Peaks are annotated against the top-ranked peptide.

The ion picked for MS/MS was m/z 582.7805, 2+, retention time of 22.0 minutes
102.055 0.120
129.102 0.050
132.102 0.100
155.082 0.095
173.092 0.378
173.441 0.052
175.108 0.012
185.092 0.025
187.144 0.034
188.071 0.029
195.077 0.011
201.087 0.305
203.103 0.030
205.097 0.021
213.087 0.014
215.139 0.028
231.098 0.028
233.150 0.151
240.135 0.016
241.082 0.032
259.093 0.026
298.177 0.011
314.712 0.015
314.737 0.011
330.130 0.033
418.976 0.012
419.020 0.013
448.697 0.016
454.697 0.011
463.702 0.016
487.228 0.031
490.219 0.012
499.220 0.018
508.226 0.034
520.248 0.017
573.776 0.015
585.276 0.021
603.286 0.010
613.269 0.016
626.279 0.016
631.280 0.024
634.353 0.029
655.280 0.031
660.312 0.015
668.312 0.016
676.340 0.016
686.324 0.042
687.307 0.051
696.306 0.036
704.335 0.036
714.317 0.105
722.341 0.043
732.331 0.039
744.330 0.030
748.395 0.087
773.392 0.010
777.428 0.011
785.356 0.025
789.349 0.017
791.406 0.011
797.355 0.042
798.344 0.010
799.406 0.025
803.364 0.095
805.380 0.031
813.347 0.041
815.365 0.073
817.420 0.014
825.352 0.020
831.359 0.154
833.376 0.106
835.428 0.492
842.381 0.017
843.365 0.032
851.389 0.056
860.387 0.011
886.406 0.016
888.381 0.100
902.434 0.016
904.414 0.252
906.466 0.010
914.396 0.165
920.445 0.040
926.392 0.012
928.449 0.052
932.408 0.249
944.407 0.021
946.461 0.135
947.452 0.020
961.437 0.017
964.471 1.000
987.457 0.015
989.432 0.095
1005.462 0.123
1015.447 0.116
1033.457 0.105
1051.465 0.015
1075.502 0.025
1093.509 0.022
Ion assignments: {"Imm-E": 102.055, "y1": 132.102, "a2": 173.092, "int(TT-CO)": 175.108, "int(TT-H2O)": 185.092, "b2": 201.087, "int(TT)": 203.103, "y2-H2O": 215.139, "int(EE-CO)": 231.098, "y2": 233.150, "int(EE-H2O)": 241.082, "int(EE)": 259.093, "b3": 330.130, "int(ESNR)": 487.228, "b10-H2O²⁺": 508.226, "p-H2O²⁺": 573.776, "y6": 634.353, "b6": 687.307, "b7": 744.330, "y7": 748.395, "a8": 803.364, "b8-H2O": 813.347, "y8-H2O": 817.420, "b8": 831.359, "y8": 835.428, "a9": 904.414, "b9-H2O": 914.396, "b9": 932.408, "y9-H2O": 946.461, "y9-NH3": 947.452, "y9": 964.471, "a10": 1005.462, "b10-H2O": 1015.447, "b10": 1033.457, "y10-H2O": 1075.502, "y10": 1093.509}
Assignment: AEESNRGSTTI
Posterior probability: 99%
Mods: none
Formula: C45H77N15O21
Calculated mass: 1163.5418 Da
Precursor mass error: +3.9 ppm
Explained intensity: 71%
Bond coverage: 10 of 10
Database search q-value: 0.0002
From protein: MORC family CW-type zinc finger protein 4 (MORC4, Q8TE76)
Location: 671-681
Stretches of unproven order: none

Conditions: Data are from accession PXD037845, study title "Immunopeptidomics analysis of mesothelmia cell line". Origin (species): Homo sapiens. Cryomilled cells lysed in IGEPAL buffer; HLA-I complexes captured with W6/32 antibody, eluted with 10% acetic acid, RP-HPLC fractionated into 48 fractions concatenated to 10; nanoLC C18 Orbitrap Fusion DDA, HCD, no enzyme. The peptides were analyzed without enzymatic digestion. Instrument: Orbitrap Fusion.